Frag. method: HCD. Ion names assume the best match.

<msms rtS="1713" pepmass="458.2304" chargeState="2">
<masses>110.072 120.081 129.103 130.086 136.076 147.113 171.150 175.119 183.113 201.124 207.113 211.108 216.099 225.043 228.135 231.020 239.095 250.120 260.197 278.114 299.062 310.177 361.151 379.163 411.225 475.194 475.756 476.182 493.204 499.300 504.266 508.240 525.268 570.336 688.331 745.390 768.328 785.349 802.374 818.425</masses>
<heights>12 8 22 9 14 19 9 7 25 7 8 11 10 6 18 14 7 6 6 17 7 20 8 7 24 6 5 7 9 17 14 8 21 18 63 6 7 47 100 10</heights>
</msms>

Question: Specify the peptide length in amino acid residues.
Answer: It contains 7 residues.

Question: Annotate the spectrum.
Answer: 147.113 y1, 310.177 y2, 411.225 y3, 525.268 y4, 688.331 y5, 802.374 y6, 228.135 b2, 129.103 y1-H2O, 130.086 y1-NH3, 508.240 y4-NH3, 785.349 y6-NH3, 211.108 b2-NH3, 216.099 internal-NT, 250.120 internal-NY-CO, 278.114 internal-NY, 361.151 internal-YNT-H2O, 379.163 internal-YNT, 493.204 internal-NYNT, 136.076 Imm-Y

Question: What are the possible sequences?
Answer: INYNTYK - 90%

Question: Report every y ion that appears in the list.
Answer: y1, y2, y3, y4, y5 and y6.

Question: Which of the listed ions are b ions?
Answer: b2.